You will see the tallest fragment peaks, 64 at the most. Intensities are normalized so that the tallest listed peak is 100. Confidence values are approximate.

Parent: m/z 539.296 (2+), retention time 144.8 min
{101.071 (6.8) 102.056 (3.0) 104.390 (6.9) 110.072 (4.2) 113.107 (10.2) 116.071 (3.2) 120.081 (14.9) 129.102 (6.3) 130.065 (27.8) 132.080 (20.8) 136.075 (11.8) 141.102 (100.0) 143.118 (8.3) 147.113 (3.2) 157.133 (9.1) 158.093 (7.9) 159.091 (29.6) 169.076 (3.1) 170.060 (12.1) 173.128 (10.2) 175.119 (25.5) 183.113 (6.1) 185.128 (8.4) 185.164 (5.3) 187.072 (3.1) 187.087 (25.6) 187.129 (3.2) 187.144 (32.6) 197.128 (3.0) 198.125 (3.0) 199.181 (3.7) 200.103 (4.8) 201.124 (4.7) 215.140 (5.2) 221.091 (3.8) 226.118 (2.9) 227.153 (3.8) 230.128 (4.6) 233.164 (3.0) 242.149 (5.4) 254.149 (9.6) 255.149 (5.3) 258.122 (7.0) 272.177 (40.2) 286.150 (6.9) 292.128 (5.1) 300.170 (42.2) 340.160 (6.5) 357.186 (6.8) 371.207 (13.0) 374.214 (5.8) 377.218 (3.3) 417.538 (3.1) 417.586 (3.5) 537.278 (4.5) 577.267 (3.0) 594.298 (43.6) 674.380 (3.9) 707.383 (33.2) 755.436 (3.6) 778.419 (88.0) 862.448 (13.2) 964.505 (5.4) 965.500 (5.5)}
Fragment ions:
ion	m/z
y1	175.119
y3	374.214
y4	537.278
y5	594.298
y6	707.383
y7	778.419
y8	964.505
b2	300.170
b3	371.207
y1-NH3	158.093
y2-NH3	286.150
y3-NH3	357.186
y5-NH3	577.267
a2	272.177
AL-CO internal	157.133
AL internal	185.128
AQ internal	200.103
GY internal	221.091
WA-CO internal	230.128
ALG internal	242.149
WA internal	258.122
GYA internal	292.128
immonium Q	101.071
immonium Y	136.075
immonium W	159.091
y8 iso1	965.500
Peptide call: LWALGYAQR
How sure: almost certain
PTMs: none
Calculated monoisotopic mass: 1076.5767 Da
Cleavages seen: 7 of 8
Protein match: Leucine--tRNA ligase (leuS, Q7WH33)
Protein positions: 693-701
Observed mass: 1076.577 Da
Order taken from the database: A7-Q8

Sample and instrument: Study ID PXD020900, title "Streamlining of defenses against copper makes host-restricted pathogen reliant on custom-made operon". The analysed material came from Bordetella bronchiseptica. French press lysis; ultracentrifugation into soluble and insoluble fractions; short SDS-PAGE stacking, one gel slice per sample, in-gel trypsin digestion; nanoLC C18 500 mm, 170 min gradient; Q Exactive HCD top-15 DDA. Digestion of the proteins employed trypsin. The experiment used Q Exactive as its mass spectrometer.